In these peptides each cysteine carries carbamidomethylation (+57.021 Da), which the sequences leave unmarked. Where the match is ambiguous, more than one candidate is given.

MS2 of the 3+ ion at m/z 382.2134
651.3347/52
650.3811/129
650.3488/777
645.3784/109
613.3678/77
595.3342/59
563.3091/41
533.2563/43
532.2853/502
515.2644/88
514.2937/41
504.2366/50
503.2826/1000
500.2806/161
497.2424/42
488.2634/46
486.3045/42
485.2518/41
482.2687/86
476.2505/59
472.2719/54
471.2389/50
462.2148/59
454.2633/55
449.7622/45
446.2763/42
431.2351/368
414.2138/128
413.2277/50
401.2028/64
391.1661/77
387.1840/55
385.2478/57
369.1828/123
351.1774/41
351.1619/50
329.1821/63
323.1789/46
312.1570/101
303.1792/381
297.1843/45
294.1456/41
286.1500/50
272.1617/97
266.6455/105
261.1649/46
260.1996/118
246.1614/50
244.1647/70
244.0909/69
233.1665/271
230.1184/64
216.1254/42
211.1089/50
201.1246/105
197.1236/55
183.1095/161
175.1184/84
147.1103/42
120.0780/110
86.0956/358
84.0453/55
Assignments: 84.05 (immonium E-H2O); 86.10 (immonium L/I); 175.12 (y1); 201.12 (a2); 211.11 (b2-H2O); 216.13 (y4²⁺); 266.65 (y5²⁺); 272.16 (int TGI); 286.15 (y3-NH3); 303.18 (y3); 312.16 (b3-H2O); 369.18 (b4-H2O); 385.25 (int TGII); 387.18 (b4); 413.23 (y4-H2O); 414.21 (y4-NH3); 431.24 (y4); 449.76 (y9-H2O²⁺); 482.27 (b5-H2O); 500.28 (b5); 515.26 (y5-NH3); 532.29 (y5); 595.33 (b6-H2O); 613.37 (b6); 645.38 (y6)
ID: EVTGIITQGAR
Assignment confidence: 99%
PTMs: none; Formula: C48H85N15O17; Monoisotopic mass: 1143.6248 Da; Matched intensity: 45%; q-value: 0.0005; Precursor neutral mass: 1143.618 Da; Stretches of unproven order: E1-G4, G9-A10

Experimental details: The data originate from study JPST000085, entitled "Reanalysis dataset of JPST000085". The biological material was derived from Homo sapiens. Experimental condition: strain: 585A1 induced pluripotent stem cell line; material: cells. Cleaved with trypsin. Instrument used: TripleTOF 5600.